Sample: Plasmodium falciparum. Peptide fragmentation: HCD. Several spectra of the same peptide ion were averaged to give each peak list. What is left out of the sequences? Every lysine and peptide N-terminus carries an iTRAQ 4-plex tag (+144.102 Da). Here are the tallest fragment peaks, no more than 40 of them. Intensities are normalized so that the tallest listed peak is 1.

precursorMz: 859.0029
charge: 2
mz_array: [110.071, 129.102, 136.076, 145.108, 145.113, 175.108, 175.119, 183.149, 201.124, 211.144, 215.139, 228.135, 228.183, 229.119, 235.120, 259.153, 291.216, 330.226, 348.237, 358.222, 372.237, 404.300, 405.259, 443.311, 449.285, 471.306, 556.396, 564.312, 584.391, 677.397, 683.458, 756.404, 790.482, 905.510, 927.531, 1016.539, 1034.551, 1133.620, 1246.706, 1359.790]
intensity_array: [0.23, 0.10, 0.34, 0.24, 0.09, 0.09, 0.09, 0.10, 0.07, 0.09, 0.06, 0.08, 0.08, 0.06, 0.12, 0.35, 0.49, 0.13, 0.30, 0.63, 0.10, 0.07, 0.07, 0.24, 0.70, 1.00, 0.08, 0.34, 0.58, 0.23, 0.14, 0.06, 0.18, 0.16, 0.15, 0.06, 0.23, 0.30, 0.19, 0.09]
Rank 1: NVLIVEDIIDTGK
P(correct): 0.99
Alternatives: -
Modified residues: only the fixed ones; Calculated mass: 1715.9913 Da; Cleavages seen: 12 of 12; Residues whose order the peaks leave open: none
Annotated peaks: 145.108: tag ion, 201.124: int(VE-CO), 229.119: int(VE), 259.153: b1, 291.216: y1, 330.226: a2, 348.237: y2, 358.222: b2, 443.311: a3, 449.285: y3, 471.306: b3, 556.396: a4, 564.312: y4, 584.391: b4, 677.397: y5, 683.458: b5, 790.482: y6, 905.510: y7, 927.531: b7, 1016.539: y8-H2O, 1034.551: y8, 1133.620: y9, 1246.706: y10, 1359.790: y11